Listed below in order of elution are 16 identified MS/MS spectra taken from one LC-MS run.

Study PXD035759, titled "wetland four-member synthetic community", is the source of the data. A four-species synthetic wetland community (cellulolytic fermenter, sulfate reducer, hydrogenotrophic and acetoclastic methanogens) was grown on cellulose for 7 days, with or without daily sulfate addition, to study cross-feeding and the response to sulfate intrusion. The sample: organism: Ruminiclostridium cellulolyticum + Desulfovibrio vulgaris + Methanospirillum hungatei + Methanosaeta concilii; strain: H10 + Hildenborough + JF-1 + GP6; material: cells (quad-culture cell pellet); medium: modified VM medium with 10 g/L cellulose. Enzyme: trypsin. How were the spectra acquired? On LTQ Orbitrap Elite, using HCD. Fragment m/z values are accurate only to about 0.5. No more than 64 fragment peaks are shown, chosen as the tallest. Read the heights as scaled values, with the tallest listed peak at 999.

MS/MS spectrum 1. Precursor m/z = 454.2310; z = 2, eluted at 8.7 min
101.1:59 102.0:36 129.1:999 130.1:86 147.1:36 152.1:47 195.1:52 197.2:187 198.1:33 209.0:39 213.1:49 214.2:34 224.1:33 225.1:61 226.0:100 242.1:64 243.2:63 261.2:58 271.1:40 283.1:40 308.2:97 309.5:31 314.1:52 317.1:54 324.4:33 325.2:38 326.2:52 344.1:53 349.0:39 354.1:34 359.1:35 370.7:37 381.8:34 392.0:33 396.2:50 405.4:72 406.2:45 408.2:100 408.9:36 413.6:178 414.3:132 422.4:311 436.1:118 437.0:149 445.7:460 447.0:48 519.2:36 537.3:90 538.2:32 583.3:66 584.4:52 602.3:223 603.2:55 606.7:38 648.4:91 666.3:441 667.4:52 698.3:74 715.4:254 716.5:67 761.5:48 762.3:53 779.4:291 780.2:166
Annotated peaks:
101.1	a1
129.1	y1-H2O
147.1	y1
224.1	b2-H2O
225.1	b2-NH3
261.2	y2
408.2	y3
445.7	precursor-H2O(2+)
519.2	y4-H2O
537.3	y4
538.2	y4 isotope
666.3	y5
667.4	y5 isotope
779.4	y6
780.2	y6 isotope
Suggested sequence: KIEEM(ox)NK 99%

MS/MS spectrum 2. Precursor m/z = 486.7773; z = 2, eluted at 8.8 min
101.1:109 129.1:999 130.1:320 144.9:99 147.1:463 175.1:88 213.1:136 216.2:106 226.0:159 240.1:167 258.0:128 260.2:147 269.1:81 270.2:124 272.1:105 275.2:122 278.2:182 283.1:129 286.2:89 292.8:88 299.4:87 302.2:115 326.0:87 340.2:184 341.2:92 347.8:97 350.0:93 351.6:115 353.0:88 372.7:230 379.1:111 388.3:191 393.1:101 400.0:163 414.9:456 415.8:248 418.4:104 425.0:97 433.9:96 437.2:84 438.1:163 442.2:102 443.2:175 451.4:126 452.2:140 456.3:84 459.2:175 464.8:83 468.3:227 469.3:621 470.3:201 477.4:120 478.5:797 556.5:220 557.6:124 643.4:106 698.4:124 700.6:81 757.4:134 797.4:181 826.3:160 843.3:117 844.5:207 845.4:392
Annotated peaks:
101.1	a1
129.1	y1-H2O
147.1	y1
216.2	b2
275.2	y2
302.2	a3
388.3	y3
459.2	y4
556.5	y5
643.4	y6
698.4	b7
757.4	y7
844.5	y8
Suggested sequence: KSNSPALQK 99%

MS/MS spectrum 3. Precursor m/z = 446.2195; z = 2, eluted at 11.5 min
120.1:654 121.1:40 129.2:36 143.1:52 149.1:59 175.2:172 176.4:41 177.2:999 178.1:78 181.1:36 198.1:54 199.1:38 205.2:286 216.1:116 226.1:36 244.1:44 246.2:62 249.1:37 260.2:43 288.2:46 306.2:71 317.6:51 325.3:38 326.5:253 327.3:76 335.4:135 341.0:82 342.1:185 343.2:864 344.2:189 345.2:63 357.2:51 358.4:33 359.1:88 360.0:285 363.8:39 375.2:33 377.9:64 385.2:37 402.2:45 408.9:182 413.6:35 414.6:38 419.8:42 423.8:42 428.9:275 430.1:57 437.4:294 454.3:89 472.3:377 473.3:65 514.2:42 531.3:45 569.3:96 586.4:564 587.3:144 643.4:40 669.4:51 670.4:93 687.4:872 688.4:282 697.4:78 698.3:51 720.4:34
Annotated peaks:
120.1	Imm-F
175.2	y1
177.2	a2
205.2	b2
246.2	y2
288.2	b3-H2O
306.2	b3
325.3	y3-H2O
335.4	y6-H2O(2+)
343.2	y3
402.2	b4-H2O
408.9	y7-H2O(2+)
437.4	precursor-H2O(2+)
454.3	y4-H2O
472.3	y4
473.3	y4 isotope
531.3	b5-H2O
569.3	y5-NH3
586.4	y5
587.3	y5 isotope
669.4	y6-H2O
670.4	y6-NH3
687.4	y6
688.4	y6 isotope
Suggested sequence: GFTNEPAR 99%

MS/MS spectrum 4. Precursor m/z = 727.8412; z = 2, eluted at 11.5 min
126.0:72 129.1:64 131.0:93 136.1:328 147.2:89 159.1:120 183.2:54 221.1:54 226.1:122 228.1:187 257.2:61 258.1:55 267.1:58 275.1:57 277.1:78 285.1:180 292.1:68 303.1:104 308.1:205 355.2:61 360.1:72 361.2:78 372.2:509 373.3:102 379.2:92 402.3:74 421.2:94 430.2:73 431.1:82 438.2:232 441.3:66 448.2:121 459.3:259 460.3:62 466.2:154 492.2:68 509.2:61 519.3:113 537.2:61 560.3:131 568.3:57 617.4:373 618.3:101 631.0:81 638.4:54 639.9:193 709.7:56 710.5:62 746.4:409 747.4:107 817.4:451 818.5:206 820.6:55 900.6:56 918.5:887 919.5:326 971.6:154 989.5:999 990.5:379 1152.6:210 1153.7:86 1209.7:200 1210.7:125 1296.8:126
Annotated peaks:
129.1	y1-H2O
131.0	a2
136.1	Imm-Y
147.2	y1
159.1	b2
228.1	b3-H2O
257.2	y2-H2O
285.1	b4-H2O
303.1	b4
355.2	y3-NH3
372.2	y3
373.3	y3 isotope
438.2	a5
441.3	y4-H2O
448.2	b5-H2O
459.3	y4
460.3	y4 isotope
466.2	b5
509.2	a6
519.3	b6-H2O
537.2	b6
560.3	y5
617.4	y6
618.3	y6 isotope
638.4	b7
639.9	y13-H2O(2+)
746.4	y7
747.4	y7 isotope
817.4	y8
818.5	y8 isotope
900.6	y9-H2O
918.5	y9
919.5	y9 isotope
971.6	y10-H2O
989.5	y10
990.5	y10 isotope
1152.6	y11
1153.7	y11 isotope
1209.7	y12
1210.7	y12 isotope
1296.8	y13
Suggested sequence: ASSGYATAEGTSPQK 99%

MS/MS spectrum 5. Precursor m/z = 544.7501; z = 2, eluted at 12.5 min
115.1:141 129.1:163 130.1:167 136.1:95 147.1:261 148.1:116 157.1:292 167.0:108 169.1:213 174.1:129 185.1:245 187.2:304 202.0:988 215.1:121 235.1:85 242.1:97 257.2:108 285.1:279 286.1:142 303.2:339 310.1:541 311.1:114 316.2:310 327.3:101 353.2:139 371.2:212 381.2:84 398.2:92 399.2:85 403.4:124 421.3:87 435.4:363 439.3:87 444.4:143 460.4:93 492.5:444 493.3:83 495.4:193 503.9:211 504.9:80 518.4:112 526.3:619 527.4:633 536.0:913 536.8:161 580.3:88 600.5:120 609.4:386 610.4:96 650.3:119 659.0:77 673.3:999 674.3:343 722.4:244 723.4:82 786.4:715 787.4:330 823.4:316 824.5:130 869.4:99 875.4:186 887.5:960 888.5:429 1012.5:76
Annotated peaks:
129.1	y1-H2O
130.1	y1-NH3
136.1	Imm-Y
147.1	y1
174.1	a2
185.1	b2-NH3
202.0	b2
285.1	b3-H2O
303.2	b3
310.1	y2
398.2	b4-H2O
421.3	y3-H2O
439.3	y3
444.4	y7(2+)
526.3	y4
536.0	precursor-H2O(2+)
650.3	b6
673.3	y5
674.3	y5 isotope
786.4	y6
787.4	y6 isotope
869.4	y7-H2O
887.5	y7
888.5	y7 isotope
Suggested sequence: SNTLM(ox)SEYK 99%

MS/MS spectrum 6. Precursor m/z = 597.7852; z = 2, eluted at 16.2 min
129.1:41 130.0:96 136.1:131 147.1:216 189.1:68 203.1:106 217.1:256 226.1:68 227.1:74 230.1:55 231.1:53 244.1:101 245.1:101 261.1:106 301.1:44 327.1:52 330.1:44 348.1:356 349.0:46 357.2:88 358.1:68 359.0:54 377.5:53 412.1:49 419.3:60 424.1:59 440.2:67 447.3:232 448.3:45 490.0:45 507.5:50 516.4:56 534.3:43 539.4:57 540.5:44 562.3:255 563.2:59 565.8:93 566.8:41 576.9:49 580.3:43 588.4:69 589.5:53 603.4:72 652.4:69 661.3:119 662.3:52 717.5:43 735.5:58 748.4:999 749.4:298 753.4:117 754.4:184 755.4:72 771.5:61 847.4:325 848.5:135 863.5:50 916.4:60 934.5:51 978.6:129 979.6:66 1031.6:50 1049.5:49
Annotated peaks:
129.1	y1-H2O
130.0	y1-NH3
136.1	Imm-Y
147.1	y1
217.1	a2
227.1	b2-H2O
244.1	y2-NH3
245.1	b2
261.1	y2
424.1	y3
539.4	b5-H2O
652.4	b6-H2O
748.4	y6-H2O
749.4	y6-H2O isotope
753.4	b7-H2O
754.4	b7-NH3
755.4	b7-NH3 isotope
771.5	b7
863.5	y7
916.4	b8-H2O
934.5	b8
1031.6	b9-NH3
Suggested sequence: EDSPKITYNQ 99%

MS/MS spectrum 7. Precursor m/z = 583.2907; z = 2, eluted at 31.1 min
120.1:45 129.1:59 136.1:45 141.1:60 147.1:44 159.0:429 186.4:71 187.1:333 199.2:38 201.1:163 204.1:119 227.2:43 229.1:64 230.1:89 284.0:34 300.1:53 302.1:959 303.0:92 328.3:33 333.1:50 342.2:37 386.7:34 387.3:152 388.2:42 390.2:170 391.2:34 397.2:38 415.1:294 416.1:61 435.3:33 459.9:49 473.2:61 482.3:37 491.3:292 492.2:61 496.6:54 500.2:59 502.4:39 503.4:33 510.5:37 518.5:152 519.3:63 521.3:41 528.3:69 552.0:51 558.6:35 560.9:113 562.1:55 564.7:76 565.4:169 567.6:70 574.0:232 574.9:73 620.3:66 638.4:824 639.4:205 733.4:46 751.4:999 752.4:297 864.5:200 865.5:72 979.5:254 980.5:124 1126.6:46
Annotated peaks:
120.1	Imm-F
129.1	y1-H2O
147.1	y1
159.0	a2
187.1	b2
204.1	y2
284.0	b3-H2O
302.1	b3
333.1	y3
387.3	a4
390.2	y4
391.2	y4 isotope
397.2	b4-H2O
415.1	b4
416.1	b4 isotope
473.2	y5-H2O
491.3	y5
492.2	y5 isotope
500.2	a5
528.3	b5
620.3	y6-H2O
638.4	y6
639.4	y6 isotope
733.4	y7-H2O
751.4	y7
752.4	y7 isotope
864.5	y8
865.5	y8 isotope
979.5	y9
980.5	y9 isotope
Suggested sequence: DADIIFTGEGK 99%

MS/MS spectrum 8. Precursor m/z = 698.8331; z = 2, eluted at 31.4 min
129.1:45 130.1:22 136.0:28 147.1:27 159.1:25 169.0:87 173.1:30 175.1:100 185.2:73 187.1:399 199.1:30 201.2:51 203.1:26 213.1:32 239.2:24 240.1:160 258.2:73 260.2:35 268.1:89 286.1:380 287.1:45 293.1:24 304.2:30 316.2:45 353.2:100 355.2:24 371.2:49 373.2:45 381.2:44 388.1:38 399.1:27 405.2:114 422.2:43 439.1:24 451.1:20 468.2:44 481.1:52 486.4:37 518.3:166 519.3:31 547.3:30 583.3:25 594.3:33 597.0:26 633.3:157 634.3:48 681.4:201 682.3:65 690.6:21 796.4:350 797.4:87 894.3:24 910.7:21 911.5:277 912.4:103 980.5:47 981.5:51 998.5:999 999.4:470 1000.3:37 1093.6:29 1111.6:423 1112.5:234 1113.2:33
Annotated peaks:
136.0	Imm-Y
159.1	a2
169.0	b2-H2O
175.1	y1
187.1	b2
258.2	a3
268.1	b3-H2O
286.1	b3
304.2	y2
371.2	a4
381.2	b4-H2O
388.1	y3-NH3
405.2	y3
468.2	b5-H2O
486.4	b5
518.3	y4
519.3	y4 isotope
583.3	b6-H2O
633.3	y5
796.4	y6
797.4	y6 isotope
894.3	y7-NH3
911.5	y7
912.4	y7 isotope
980.5	y8-H2O
981.5	y8-NH3
998.5	y8
999.4	y8 isotope
1111.6	y9
1112.5	y9 isotope
Suggested sequence: EGVISDYDITER 99%

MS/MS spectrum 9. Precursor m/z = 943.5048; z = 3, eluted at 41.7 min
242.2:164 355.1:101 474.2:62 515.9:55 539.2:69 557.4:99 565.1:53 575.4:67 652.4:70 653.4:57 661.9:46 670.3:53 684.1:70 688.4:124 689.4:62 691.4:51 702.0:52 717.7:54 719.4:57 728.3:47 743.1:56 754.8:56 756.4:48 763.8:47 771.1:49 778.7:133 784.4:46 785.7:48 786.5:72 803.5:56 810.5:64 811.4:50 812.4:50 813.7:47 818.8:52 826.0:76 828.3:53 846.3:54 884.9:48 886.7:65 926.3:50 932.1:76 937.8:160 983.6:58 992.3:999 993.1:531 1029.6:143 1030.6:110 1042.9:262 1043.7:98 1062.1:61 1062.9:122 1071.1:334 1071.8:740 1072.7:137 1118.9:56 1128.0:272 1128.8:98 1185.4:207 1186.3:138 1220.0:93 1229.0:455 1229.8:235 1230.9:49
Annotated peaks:
242.2	b3-H2O
355.1	b4-H2O
557.4	b6-H2O
575.4	b6
670.3	b7-H2O
688.4	b7
689.4	b7 isotope
719.4	y7
778.7	y15(2+)
828.3	b9-H2O
846.3	b9
886.7	y17(2+)
937.8	precursor-H2O(3+)
992.3	y19(2+)
1029.6	y10
1030.6	y10 isotope
1042.9	y20(2+)
1071.1	y21(2+)
1128.0	y22(2+)
1185.4	y23(2+)
1220.0	y24-H2O(2+) or y24-NH3(2+)
1229.0	y24(2+)
Suggested sequence: GTTISDLGTPNTDQSLVVPGRVTISATK 90%

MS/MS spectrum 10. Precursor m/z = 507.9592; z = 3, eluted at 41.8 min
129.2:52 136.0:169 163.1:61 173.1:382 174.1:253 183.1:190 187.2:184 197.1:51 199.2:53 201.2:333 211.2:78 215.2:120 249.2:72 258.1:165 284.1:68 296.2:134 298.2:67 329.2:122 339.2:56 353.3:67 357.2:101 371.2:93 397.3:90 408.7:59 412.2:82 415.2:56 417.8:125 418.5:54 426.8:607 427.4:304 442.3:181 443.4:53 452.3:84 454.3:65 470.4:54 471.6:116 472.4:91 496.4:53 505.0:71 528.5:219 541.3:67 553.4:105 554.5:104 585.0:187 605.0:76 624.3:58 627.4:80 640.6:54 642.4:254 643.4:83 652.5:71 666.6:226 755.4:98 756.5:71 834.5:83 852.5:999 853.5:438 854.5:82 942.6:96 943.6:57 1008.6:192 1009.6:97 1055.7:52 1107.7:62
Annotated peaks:
129.2	y1-H2O
173.1	a2
183.1	b2-H2O
201.2	b2
284.1	y2
296.2	b3-H2O
397.3	b4-H2O
412.2	y4
415.2	b4
417.8	y8-H2O(2+)
426.8	y8(2+)
505.0	y10(2+)
541.3	y5
553.4	b6-H2O
605.0	y12(2+)
624.3	y6-H2O
642.4	y6
643.4	y6 isotope
755.4	y7
834.5	y8-H2O
852.5	y8
853.5	y8 isotope
1008.6	y10
1009.6	y10 isotope
1107.7	y11
Suggested sequence: VTLTVGVPLTEGAHK 99%

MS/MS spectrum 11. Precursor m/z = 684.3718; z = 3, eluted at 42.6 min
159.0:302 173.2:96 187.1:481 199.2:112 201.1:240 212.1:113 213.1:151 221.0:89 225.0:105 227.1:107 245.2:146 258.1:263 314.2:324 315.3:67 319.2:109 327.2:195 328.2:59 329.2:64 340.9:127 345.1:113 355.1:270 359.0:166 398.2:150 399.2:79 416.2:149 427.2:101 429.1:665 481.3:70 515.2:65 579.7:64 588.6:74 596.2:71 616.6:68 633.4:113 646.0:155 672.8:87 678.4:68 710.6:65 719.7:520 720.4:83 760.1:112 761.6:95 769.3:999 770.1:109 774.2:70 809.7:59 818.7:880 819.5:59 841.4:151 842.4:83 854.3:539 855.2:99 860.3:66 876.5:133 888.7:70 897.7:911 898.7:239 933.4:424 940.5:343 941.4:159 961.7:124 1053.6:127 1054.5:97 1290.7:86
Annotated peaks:
159.0	a2
187.1	b2
258.1	b3
319.2	y3
327.2	b4-H2O
345.1	b4
359.0	y10(3+)
398.2	b5-H2O
416.2	b5
481.3	y9(2+)
515.2	b6
588.6	y11(2+)
633.4	y6
646.0	y12(2+) or b13(2+)
678.4	precursor-H2O(3+)
719.7	y13(2+)
760.1	y14-H2O(2+)
761.6	y7 or b8
769.3	y14(2+)
818.7	y15(2+)
854.3	y16(2+)
876.5	b9
888.7	y17-H2O(2+)
897.7	y17(2+)
933.4	y18(2+)
961.7	y9
1290.7	y12 or b13
Suggested sequence: DAASAVVFDTLTVKAKDATK 99%

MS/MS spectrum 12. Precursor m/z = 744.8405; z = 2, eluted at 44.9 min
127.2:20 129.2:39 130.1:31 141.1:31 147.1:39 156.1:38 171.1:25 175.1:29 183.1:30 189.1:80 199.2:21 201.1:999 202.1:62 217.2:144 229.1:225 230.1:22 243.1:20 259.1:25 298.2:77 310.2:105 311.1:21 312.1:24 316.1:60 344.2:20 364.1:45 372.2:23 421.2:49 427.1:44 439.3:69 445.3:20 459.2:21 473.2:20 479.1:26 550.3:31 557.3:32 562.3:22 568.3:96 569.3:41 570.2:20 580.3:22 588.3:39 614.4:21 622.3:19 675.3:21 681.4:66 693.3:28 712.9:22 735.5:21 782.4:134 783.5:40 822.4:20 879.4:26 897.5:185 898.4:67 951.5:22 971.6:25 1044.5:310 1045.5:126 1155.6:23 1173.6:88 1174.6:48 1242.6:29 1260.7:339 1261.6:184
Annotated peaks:
129.2	y1-H2O
147.1	y1
201.1	a2
229.1	b2
298.2	b3-H2O
310.2	y2
316.1	b3
421.2	y3-H2O
427.1	b4-H2O
439.3	y3
445.3	b4
550.3	y4-H2O
568.3	y4
569.3	y4 isotope
681.4	y5
782.4	y6
783.5	y6 isotope
879.4	y7-H2O
897.5	y7
898.4	y7 isotope
1044.5	y8
1045.5	y8 isotope
1155.6	y9-H2O
1173.6	y9
1174.6	y9 isotope
1242.6	y10-H2O
1260.7	y10
1261.6	y10 isotope
Suggested sequence: DISEFDTLEEYK 99%

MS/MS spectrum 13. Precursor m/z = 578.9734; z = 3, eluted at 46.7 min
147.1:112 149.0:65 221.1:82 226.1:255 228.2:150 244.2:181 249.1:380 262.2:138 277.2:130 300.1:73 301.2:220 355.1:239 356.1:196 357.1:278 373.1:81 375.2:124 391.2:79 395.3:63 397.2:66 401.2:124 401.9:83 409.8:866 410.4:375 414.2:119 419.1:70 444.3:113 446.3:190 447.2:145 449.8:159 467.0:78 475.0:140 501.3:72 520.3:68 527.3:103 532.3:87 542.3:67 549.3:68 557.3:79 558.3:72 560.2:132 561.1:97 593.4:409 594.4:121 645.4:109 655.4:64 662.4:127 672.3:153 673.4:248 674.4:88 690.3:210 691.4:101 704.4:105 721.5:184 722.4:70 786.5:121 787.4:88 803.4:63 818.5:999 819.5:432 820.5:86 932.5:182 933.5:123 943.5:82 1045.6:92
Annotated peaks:
147.1	y1
244.2	y2-H2O
249.1	a2
262.2	y2
277.2	b2
375.2	y3
391.2	b3
409.8	y7(2+)
446.3	y4
467.0	y8(2+)
520.3	b4
549.3	a5
560.2	b5-NH3
593.4	y5
594.4	y5 isotope
645.4	b11(2+)
662.4	a6
690.3	b6
691.4	b6 isotope
704.4	y6-NH3
721.5	y6
722.4	y6 isotope
803.4	b7
818.5	y7
819.5	y7 isotope
932.5	y8
933.5	y8 isotope
1045.6	y9
Suggested sequence: LYNEGILNPQFALDK 99%

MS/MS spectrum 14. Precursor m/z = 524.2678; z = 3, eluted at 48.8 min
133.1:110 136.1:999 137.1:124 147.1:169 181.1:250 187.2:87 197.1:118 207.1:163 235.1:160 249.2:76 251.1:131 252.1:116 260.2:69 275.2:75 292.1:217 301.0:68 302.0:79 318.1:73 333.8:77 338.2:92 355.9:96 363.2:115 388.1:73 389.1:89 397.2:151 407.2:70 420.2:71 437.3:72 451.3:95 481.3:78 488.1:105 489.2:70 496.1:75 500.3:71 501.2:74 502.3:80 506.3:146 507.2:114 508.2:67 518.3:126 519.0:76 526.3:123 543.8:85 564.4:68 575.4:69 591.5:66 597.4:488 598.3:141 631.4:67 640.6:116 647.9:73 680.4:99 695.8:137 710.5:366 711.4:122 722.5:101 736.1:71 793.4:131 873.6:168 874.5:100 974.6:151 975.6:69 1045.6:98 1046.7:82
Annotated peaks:
136.1	Imm-Y
147.1	y1
260.2	y2
275.2	b2-NH3
292.1	b2
355.9	y6(2+)
363.2	b3
397.2	y3
437.3	y7(2+)
488.1	y8(2+) or b8(2+)
518.3	precursor-H2O(3+)
526.3	b4 or y4
597.4	y5
598.3	y5 isotope
631.4	y11-H2O(2+)
640.6	y11(2+)
680.4	b6-H2O
710.5	y6
711.4	y6 isotope
873.6	y7
874.5	y7 isotope
974.6	y8 or b8
1045.6	y9 or b9
Suggested sequence: YQAYATYLAEHIK 99%

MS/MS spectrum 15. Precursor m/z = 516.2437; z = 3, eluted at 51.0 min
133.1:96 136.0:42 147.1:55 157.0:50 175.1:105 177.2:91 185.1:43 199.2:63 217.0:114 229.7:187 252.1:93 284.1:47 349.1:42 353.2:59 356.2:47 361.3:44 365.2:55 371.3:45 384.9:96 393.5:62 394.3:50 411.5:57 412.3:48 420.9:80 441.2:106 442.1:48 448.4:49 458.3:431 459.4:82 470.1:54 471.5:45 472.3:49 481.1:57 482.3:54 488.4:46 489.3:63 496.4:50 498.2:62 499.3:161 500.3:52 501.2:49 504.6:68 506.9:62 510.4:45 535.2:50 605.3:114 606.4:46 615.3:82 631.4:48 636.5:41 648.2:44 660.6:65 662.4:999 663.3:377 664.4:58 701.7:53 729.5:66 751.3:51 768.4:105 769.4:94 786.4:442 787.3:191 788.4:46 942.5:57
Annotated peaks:
175.1	y1
177.2	b3(2+)
229.7	y3(2+)
252.1	b2
353.2	b3
361.3	y2
365.2	b6(2+)
384.9	b7-H2O(2+)
441.2	y3-NH3
458.3	y3
459.4	y3 isotope
605.3	y4
606.4	y4 isotope
615.3	b5
662.4	y5
663.3	y5 isotope
768.4	b7-H2O
786.4	b7
787.3	b7 isotope
942.5	b9
Suggested sequence: NHTFDNGVGFPWR 99%

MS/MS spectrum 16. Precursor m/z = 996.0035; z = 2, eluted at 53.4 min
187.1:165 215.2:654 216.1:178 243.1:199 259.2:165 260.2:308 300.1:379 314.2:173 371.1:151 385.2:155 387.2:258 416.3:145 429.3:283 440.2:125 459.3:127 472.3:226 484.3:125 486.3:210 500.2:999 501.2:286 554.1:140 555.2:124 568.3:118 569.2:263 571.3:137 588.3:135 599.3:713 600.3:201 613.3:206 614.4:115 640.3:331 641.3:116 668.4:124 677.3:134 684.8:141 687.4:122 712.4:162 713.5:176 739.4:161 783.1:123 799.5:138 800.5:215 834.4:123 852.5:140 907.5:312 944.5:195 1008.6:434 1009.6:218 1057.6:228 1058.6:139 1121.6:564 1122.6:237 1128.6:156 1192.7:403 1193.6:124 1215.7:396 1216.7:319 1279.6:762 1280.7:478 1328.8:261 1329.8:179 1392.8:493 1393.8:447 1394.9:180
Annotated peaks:
187.1	b2
260.2	y2
300.1	b3
416.3	y4
429.3	b4
472.3	a5
500.2	b5
501.2	b5 isotope
571.3	a6
599.3	b6
600.3	b6 isotope
640.3	y12(2+)
712.4	b7
799.5	b8
852.5	b9-H2O
907.5	y8
1008.6	y9
1009.6	y9 isotope
1121.6	y10
1122.6	y10 isotope
1192.7	y11
1193.6	y11 isotope
1279.6	y12
1280.7	y12 isotope
1392.8	y13
1393.8	y13 isotope
Suggested sequence: DAIEAVISALTDDNM(ox)GVIK 99%